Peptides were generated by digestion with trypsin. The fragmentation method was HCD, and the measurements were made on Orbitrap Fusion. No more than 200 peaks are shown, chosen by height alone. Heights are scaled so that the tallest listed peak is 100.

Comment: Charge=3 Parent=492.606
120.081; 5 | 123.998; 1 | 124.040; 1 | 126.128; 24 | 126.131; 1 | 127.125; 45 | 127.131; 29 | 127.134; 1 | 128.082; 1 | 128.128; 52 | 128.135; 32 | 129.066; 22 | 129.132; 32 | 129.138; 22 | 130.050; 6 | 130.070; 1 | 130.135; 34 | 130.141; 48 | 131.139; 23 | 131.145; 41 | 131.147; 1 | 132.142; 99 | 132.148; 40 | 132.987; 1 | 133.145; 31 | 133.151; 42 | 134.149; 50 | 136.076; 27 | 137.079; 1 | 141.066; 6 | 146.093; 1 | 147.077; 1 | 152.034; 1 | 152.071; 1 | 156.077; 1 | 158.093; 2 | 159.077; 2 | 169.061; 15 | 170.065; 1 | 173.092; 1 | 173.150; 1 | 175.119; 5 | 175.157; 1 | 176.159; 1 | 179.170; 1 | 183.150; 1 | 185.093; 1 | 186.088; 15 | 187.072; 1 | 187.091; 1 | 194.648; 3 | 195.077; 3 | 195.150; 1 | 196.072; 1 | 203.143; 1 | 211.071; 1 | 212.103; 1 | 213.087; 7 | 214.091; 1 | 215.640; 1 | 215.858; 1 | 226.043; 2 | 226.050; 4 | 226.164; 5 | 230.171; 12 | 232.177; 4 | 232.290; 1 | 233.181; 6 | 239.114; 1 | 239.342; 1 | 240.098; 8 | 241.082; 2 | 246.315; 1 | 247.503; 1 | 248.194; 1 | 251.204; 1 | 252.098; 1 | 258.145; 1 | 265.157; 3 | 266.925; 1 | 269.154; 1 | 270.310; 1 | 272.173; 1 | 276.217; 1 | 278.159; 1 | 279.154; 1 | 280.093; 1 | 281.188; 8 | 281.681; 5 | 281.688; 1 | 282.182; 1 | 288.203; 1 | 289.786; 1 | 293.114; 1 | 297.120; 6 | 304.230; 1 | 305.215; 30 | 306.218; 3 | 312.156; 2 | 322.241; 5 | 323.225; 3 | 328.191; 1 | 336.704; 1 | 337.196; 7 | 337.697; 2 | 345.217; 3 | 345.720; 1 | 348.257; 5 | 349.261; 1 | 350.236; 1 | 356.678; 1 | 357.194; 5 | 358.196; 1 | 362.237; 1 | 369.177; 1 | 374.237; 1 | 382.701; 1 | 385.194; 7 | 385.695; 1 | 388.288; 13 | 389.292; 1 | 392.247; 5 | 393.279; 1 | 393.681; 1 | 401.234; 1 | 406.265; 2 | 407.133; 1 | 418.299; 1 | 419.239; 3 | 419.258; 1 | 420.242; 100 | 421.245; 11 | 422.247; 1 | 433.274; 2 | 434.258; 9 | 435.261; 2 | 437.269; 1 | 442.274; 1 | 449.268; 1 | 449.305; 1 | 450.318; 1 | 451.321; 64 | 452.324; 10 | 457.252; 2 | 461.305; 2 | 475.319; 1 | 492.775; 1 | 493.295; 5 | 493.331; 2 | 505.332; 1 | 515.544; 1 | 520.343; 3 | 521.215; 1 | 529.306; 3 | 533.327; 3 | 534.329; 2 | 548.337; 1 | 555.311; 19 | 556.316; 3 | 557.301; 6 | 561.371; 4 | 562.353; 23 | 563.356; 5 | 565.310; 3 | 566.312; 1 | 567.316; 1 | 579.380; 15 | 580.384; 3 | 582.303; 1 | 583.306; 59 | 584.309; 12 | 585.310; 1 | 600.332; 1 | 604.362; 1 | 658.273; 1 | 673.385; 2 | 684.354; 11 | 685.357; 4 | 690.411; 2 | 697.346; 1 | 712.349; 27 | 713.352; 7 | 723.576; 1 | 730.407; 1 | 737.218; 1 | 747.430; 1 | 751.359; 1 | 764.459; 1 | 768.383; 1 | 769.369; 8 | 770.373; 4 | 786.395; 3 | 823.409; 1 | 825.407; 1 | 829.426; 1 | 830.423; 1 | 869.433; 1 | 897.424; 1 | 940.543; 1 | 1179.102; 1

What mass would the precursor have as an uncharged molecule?
1474.796 Da, calculated as (m/z − 1.00728) × 3.

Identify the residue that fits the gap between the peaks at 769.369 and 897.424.
The difference is 128.055, which corresponds to glutamine (Q), residue mass 128.059.

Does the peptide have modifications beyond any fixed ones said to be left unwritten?
Yes, specifically a TMTpro tag on the N-terminus and a TMTpro tag on K7.

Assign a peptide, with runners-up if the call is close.
(+304.21)-DYEGQQK(+304.21)
Confidence in the match: 98%
Other candidates: none

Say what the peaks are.
126.128 → reporter ion
126.131 → reporter ion
127.125 → reporter ion
127.131 → reporter ion
127.134 → reporter ion
128.128 → reporter ion
128.135 → reporter ion
129.132 → reporter ion
129.138 → reporter ion
130.135 → reporter ion
130.141 → reporter ion
131.139 → reporter ion
131.145 → reporter ion
131.147 → reporter ion
132.142 → reporter ion
132.148 → reporter ion
133.145 → reporter ion
133.151 → reporter ion
134.149 → reporter ion
136.076 → imm. Y
137.079 → imm. Y isotope
158.093 → int(GQ-CO)
159.077 → int(EG-CO)
169.061 → int(EG-H2O)
170.065 → int(EG-H2O) isotope
186.088 → int(GQ)
187.072 → int(EG)
187.091 → int(GQ) isotope
226.164 → y1(2+)
281.681 → y2-NH3(2+)
282.182 → y2-NH3(2+) isotope
293.114 → int(YE)
305.215 → whole tag
306.218 → whole tag isotope
392.247 → a1
420.242 → b1
421.245 → b1 isotope
422.247 → b1 2nd isotope
451.321 → y1
452.324 → y1 isotope
555.311 → a2
556.316 → a2 isotope
561.371 → y2-H2O
562.353 → y2-NH3
563.356 → y2-NH3 isotope
579.380 → y2
580.384 → y2 isotope
583.306 → b2
584.309 → b2 isotope
585.310 → b2 2nd isotope
684.354 → a3
685.357 → a3 isotope
690.411 → y3-NH3
712.349 → b3
713.352 → b3 isotope
747.430 → y4-NH3
751.359 → b4-H2O
764.459 → y4
769.369 → b4
770.373 → b4 isotope
869.433 → a5
897.424 → b5

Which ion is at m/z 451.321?
The ion at m/z 451.321 is y1, corresponding to the last residue (K), charge 1+.

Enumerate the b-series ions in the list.
b1, b2, b3, b4 and b5.